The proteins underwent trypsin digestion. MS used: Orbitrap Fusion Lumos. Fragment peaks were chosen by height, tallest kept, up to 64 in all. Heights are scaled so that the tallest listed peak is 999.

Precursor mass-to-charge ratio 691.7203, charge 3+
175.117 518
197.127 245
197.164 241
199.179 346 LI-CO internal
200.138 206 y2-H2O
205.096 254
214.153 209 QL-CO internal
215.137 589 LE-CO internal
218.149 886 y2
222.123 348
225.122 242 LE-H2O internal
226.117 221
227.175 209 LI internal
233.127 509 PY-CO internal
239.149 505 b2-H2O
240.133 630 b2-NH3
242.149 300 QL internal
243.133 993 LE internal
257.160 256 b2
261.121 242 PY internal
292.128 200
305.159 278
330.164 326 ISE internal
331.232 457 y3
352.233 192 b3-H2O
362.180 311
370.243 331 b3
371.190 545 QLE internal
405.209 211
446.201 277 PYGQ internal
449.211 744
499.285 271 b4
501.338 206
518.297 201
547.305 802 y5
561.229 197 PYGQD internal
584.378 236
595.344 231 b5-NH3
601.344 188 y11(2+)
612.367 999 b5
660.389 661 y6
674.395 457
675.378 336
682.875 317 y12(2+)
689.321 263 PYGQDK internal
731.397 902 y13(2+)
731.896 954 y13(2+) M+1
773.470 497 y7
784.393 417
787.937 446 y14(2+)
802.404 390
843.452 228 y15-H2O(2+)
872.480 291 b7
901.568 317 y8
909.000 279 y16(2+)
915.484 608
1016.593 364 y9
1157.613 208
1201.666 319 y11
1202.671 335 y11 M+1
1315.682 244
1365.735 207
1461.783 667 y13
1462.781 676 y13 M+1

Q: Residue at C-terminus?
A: K (lysine).

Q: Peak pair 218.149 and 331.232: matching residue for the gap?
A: Gap 113.083: leucine or isoleucine (L/I), residue mass 113.084.

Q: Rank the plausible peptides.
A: KQLELPYGQDKLISELAK, 99%

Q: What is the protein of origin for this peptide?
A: Candidate beta-glycosidase Glycoside hydrolase family 3 (Fjoh_3389, A5FEH0), residues 493 to 510.

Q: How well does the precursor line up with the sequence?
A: The calculated m/z is 691.7245, so the error is -6.1 ppm.

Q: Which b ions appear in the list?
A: b2, b3, b4, b5 and b7.

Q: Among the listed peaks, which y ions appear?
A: y2, y3, y5, y6, y7, y8, y9, y11, y12, y13, y14 and y16.